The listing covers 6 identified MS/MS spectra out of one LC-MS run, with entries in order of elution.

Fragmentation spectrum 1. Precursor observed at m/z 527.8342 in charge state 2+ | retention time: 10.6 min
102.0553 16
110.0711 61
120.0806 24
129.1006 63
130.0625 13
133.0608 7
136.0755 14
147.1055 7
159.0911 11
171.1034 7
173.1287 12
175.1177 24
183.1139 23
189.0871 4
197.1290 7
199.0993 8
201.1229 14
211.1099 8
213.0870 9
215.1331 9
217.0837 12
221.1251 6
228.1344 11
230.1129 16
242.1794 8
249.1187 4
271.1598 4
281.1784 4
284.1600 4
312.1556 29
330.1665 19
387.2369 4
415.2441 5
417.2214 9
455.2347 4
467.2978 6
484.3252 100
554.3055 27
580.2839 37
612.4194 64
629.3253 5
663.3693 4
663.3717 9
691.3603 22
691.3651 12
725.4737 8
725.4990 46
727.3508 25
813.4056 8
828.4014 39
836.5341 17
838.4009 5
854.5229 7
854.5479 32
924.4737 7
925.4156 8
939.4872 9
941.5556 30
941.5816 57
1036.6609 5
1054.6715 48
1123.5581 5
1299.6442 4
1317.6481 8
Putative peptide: LSEIKPVIR, high
Backbone bonds with an ion: 6 of 8 | Observed mass: 1053.654 Da
Ion assignments:
* 102.0553 = imm E
* 173.1287 = a2
* 175.1177 = y1
* 183.1139 = b2-H2O
* 201.1229 = b2
* 312.1556 = b3-H2O
* 330.1665 = b3
* 467.2978 = y4-NH3
* 484.3252 = y4
* 612.4194 = y5
* 725.4990 = y6
* 836.5341 = y7-H2O
* 854.5479 = y7
* 941.5816 = y8

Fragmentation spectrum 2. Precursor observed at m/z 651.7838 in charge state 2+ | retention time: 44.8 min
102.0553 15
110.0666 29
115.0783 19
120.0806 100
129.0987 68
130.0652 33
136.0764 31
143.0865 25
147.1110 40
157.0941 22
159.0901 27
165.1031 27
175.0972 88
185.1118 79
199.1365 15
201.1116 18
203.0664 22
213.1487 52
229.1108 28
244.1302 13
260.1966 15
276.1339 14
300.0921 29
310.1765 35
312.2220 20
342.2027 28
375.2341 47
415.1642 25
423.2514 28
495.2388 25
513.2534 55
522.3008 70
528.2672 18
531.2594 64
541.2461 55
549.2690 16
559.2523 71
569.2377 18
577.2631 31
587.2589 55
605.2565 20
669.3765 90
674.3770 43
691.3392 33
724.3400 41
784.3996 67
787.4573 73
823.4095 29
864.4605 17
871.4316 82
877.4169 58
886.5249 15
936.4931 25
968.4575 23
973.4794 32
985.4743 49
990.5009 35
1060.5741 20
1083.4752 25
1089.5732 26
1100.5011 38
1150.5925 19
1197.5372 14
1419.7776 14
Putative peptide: DSDNSDFFSLR, high
Backbone bonds with an ion: 7 of 10 | Observed mass: 1301.553 Da
Ion assignments:
* 120.0806 = imm F
* 203.0664 = b2
* 375.2341 = y3
* 522.3008 = y4
* 669.3765 = y5
* 784.3996 = y6
* 871.4316 = y7
* 985.4743 = y8
* 1083.4752 = y9-NH3
* 1100.5011 = y9
Apparently also in the isolation window: VIVLWTANTER, 2+, precursor 651.36. Ions: y6 691.3392, y7 877.4169, y8 990.5009, y9 1089.5732

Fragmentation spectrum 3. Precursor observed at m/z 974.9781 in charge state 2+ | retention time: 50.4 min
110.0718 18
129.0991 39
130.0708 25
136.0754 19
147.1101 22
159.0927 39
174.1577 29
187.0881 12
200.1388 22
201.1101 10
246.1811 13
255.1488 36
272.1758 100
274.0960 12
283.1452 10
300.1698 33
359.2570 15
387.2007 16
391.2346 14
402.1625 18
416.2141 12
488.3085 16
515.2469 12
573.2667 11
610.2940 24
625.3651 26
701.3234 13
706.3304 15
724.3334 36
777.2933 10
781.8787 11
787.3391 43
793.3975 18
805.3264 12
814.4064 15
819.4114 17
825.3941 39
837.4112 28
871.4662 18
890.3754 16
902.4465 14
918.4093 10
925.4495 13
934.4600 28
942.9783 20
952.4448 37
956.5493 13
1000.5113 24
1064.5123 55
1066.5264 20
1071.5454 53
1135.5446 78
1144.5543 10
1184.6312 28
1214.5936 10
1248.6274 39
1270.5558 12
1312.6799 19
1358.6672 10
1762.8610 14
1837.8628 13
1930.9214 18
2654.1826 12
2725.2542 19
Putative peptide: WLSGEQLAEM(+15.99)YHELVK, high
Backbone bonds with an ion: 11 of 15 | Observed mass: 1947.942 Da
Ion assignments:
* 110.0718 = imm H
* 136.0754 = imm Y
* 147.1101 = y1
* 159.0927 = imm W
* 246.1811 = y2
* 272.1758 = a2
* 300.1698 = b2
* 387.2007 = b3
* 402.1625 = SGEQ internal
* 488.3085 = y4
* 573.2667 = b5
* 625.3651 = y5
* 701.3234 = b6
* 781.8787 = y13++
* 787.3391 = b13-NH3++
* 793.3975 = y14-CH4SO++
* 814.4064 = b7
* 825.3941 = y14++
* 871.4662 = y7-CH4SO
* 942.9783 = parent-CH4SO++
* 1000.5113 = y8-CH4SO
* 1064.5123 = y8
* 1071.5454 = y9-CH4SO
* 1135.5446 = y9
* 1184.6312 = y10-CH4SO
* 1248.6274 = y10
* 1312.6799 = y11-CH4SO
* 1358.6672 = y11-H2O
* 1762.8610 = y15

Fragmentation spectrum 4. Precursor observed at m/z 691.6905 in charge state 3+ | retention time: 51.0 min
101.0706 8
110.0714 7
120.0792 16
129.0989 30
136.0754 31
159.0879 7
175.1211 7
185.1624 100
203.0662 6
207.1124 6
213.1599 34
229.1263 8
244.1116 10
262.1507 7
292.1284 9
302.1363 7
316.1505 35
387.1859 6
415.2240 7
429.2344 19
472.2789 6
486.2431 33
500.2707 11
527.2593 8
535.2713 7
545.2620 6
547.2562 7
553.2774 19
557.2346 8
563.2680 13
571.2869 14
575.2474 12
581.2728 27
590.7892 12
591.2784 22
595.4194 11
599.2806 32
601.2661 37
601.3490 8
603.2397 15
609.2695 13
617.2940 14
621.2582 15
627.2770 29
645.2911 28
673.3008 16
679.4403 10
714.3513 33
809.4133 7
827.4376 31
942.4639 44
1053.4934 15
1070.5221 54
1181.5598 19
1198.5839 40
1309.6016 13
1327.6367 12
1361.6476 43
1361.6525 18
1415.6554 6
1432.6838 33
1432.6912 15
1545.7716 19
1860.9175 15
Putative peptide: LVSDLLAYQQDLIDSHSR, high
Backbone bonds with an ion: 14 of 17 | Observed mass: 2072.050 Da
Ion assignments:
* 101.0706 = imm Q
* 110.0714 = imm H
* 136.0754 = imm Y
* 175.1211 = y1
* 185.1624 = a2
* 203.0662 = SD internal
* 213.1599 = b2
* 262.1507 = y2
* 292.1284 = y5-H2O++
* 302.1363 = VSD internal
* 316.1505 = SDL internal
* 415.2240 = b4
* 429.2344 = SDLL internal
* 486.2431 = y4
* 527.2593 = y9-NH3++
* 590.7892 = y10-H2O++
* 591.2784 = y10-NH3++
* 601.2661 = y5
* 714.3513 = y6
* 827.4376 = y7
* 942.4639 = y8
* 1053.4934 = y9-NH3
* 1070.5221 = y9
* 1181.5598 = y10-NH3
* 1198.5839 = y10
* 1361.6476 = y11
* 1415.6554 = y12-NH3
* 1432.6838 = y12
* 1545.7716 = y13
* 1860.9175 = y16

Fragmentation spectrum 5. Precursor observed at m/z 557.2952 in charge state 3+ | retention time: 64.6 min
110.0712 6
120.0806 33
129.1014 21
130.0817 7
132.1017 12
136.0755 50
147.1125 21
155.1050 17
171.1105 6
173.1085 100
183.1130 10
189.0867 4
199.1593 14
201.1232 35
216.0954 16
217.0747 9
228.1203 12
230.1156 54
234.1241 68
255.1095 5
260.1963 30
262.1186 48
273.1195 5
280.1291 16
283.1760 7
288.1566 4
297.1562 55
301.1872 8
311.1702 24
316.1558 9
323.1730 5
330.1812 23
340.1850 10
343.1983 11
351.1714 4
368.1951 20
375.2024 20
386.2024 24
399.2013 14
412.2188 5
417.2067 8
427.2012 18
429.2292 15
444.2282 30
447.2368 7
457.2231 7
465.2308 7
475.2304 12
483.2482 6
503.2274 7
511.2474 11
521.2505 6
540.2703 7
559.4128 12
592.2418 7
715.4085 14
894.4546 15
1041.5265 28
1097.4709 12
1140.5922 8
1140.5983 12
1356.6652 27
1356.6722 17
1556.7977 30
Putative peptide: ISISEVFDKFEDIK, high
Backbone bonds with an ion: 7 of 13 | Observed mass: 1668.864 Da
Ion assignments:
* 120.0806 = imm F
* 129.1014 = y1-H2O
* 147.1125 = y1
* 183.1130 = b2-H2O
* 201.1232 = b2
* 260.1963 = y2
* 288.1566 = SIS internal
* 894.4546 = y7
* 1041.5265 = y8
* 1140.5922 = y9
* 1356.6652 = y11

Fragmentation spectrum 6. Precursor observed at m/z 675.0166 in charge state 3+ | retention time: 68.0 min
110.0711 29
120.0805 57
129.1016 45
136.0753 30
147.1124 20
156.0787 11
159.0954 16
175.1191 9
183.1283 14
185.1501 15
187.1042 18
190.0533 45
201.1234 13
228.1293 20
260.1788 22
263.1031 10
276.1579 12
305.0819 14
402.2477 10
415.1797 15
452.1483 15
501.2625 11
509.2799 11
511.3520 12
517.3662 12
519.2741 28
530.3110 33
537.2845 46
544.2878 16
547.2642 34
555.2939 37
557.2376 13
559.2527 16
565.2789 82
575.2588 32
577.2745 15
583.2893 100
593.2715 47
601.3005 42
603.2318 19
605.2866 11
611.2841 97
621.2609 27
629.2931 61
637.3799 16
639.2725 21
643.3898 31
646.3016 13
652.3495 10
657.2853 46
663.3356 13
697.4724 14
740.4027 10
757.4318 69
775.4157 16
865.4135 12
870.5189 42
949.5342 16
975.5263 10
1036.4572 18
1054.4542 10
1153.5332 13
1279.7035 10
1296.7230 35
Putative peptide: (+42.01)-M(+15.99)DFFKPETVLNLQNIR, high
Backbone bonds with an ion: 11 of 15 | Observed mass: 2022.028 Da
Ion assignments:
* 120.0805 = imm F
* 175.1191 = y1
* 190.0533 = b1
* 305.0819 = b2
* 402.2477 = y3
* 452.1483 = b3
* 530.3110 = y4
* 577.2745 = b9++
* 643.3898 = y5
* 740.4027 = y6-NH3
* 757.4318 = y6
* 870.5189 = y7
* 1036.4572 = b8-H2O
* 1054.4542 = b8
* 1153.5332 = b9
* 1279.7035 = y11-NH3
* 1296.7230 = y11

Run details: The digestion used trypsin.